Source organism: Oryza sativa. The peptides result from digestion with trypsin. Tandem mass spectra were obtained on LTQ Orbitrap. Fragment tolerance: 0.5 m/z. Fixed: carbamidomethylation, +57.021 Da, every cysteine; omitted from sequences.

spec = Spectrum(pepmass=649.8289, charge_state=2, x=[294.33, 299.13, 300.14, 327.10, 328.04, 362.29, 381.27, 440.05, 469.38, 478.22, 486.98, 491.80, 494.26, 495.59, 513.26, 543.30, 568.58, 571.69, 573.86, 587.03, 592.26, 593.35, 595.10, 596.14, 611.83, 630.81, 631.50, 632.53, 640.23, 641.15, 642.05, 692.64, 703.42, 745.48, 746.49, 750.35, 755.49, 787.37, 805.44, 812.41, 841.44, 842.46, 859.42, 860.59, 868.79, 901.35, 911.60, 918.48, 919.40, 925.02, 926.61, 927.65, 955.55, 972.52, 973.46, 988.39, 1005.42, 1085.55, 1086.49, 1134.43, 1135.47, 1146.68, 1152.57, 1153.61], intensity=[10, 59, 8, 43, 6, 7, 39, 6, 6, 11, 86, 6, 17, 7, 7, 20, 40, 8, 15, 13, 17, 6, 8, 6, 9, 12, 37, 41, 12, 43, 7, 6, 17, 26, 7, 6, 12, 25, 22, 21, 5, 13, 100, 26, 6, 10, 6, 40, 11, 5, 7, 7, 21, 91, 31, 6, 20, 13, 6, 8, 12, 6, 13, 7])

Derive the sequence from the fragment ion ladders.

Precursor m/z 649.8289 at 2+ works out to 1297.643 Da neutral mass.

For the y series, read from the C-terminus and start from water plus a proton (19.018):
y2 294.33: +275.31 = a gap consistent with C(+57.02) + D, or F + K/Q, or K/Q + M(+15.99)
y3 381.27: +86.94 = S
y4 494.26: +112.99 = L/I
y5 631.50: +137.24 = H
y6 745.48: +113.98 = N
y7 859.42: +113.94 = N
y8 972.52: +113.10 = L/I
Gap from the last y ion to MH+: 326.13 = a gap consistent with Y + Y

The b ladder begins at 1.007 (a proton) and is read from the N-terminus:
b2 327.10: +326.09 = a gap consistent with Y + Y
b3 440.05: +112.95 = L/I
b ion 805.44: +365.39 = a gap of unknown composition
b ion 918.48: +113.04 = L/I
b ion 1005.42: +86.94 = S
b ion 1152.57: +147.15 = F
Last b -> MH+ - H2O (whole peptide): 128.07 = K/Q

What the steps support is [326.09]LNNHLSF(K/Q); they leave the rest open. Any L could be I.

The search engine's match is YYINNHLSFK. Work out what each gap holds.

326.09 = YY (calculated 326.127)
Its calculated mass is 1297.646 Da, and the precursor gives 1297.643.

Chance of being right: 0.99
Explained peaks: 294.33 is y2, 381.27 is y3, 494.26 is y4, 631.50 is y5, 745.48 is y6, 859.42 is y7, 972.52 is y8, 486.98 is y8^2, 568.58 is y9^2, 327.10 is b2, 440.05 is b3, 805.44 is b6, 918.48 is b7, 1005.42 is b8, 1152.57 is b9, 841.44 is y7-H2O, 842.46 is y7-NH3, 955.55 is y8-NH3, 787.37 is b6-H2O, 901.35 is b7-NH3, 988.39 is b8-NH3, 1134.43 is b9-H2O, 299.13 is a2, 1135.47 is y9 or b9-NH3, 641.15 is precursor-H2O^2, 746.49 is y6 M+1, 860.59 is y7 M+1, 919.40 is b7 M+1, 973.46 is y8 M+1, 1153.61 is b9 M+1